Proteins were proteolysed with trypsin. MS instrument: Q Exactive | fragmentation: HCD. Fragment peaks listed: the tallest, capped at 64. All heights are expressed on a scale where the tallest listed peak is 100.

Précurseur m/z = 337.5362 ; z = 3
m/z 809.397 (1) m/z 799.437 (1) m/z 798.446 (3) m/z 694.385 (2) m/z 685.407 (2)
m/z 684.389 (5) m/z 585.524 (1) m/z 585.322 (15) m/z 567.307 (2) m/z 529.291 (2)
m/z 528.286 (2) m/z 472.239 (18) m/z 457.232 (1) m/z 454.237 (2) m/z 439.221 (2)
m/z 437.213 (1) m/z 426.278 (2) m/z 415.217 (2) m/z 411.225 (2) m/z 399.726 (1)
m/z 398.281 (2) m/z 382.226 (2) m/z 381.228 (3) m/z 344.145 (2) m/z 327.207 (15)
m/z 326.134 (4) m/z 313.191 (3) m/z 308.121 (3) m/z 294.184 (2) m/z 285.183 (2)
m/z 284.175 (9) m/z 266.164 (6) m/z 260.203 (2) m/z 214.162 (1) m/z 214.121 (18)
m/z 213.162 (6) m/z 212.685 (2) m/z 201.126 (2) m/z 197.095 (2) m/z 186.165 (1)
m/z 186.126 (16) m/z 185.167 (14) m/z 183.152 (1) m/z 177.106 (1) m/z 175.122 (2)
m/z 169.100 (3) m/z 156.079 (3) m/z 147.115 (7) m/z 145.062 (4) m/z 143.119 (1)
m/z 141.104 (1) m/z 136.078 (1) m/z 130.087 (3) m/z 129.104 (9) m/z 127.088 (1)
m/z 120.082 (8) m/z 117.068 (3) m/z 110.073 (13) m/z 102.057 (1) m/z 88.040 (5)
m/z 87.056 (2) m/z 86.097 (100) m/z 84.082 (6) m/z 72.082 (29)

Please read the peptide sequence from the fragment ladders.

The precursor at m/z 337.5362 with charge 3+ has a neutral mass of 1009.587 Da.

y series from the C-terminal end, starting value H2O + H+ (19.018):
y1 147.115: +128.097 = K
y2 284.175: +137.060 = H
y3 415.217: +131.042 = M
y4 472.239: +57.022 = G
y5 585.322: +113.083 = L/I
y6 684.389: +99.067 = V
y7 798.446: +114.057 = N
Going from the last y ion to the whole peptide (MH+): 212.15 = a gap consistent with L/I + V

b ions, from the N-terminus, starting at a proton (1.007):
b2 213.162: +212.155 = a gap consistent with L/I + V
b3 327.207: +114.045 = N
b4 426.278: +99.071 = V

Together the steps give (212.155 Da)NVLGMHK, with each open stretch written as its mass. L is written for L/I.

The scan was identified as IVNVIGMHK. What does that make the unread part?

The gap of 212.155 is IV, calculated 212.152.
Whole peptide: calculated 1009.574 Da, measured 1009.587.

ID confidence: 99%
Peak labels: 147.115 = y1; 284.175 = y2; 415.217 = y3; 472.239 = y4; 585.322 = y5; 684.389 = y6; 798.446 = y7; 399.726 = y7++; 213.162 = b2; 327.207 = b3; 426.278 = b4; 129.104 = y1-H2O; 130.087 = y1-NH3; 266.164 = y2-H2O; 185.167 = a2; 398.281 = a4; 186.126 = int. VN-CO; 214.121 = int. VN; 313.191 = int. VNV; 326.134 = int. GMH; 72.082 = Imm-V; 84.082 = Imm-K-NH3; 86.097 = Imm-L/I; 87.056 = Imm-N; 110.073 = Imm-H